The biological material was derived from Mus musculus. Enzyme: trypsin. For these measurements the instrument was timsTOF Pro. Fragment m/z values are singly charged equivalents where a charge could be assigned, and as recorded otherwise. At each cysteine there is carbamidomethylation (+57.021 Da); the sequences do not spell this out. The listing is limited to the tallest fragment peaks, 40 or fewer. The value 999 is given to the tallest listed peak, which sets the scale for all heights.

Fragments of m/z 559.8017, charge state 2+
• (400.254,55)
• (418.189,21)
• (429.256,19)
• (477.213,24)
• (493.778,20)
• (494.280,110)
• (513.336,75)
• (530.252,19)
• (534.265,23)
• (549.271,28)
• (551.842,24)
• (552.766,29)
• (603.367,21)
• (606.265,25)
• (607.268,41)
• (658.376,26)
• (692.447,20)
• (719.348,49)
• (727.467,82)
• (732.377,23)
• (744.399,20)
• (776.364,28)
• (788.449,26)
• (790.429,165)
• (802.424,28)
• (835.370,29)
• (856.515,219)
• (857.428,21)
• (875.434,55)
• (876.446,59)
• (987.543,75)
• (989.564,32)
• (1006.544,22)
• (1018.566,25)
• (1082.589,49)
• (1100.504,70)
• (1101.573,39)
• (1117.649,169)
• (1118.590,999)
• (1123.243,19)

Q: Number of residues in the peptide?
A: Number of residues: 9.

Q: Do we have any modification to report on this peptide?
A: Yes, the following: hydroxyisobutyrylation on K4.

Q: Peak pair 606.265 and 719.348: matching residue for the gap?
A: Subtraction gives 113.083, which matches the residue mass of leucine or isoleucine (L/I) (113.084).

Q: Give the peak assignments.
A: 400.254 y4; 513.336 y5; 727.467 y6; 856.515 y7; 987.543 y8; 494.280 y8^2; 606.265 b4; 719.348 b5; 776.364 b6; 875.434 b7; 857.428 b7-H2O; 1118.590 prec

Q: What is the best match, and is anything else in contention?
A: {"MMEK[+86.0368]LGVPK": "good"}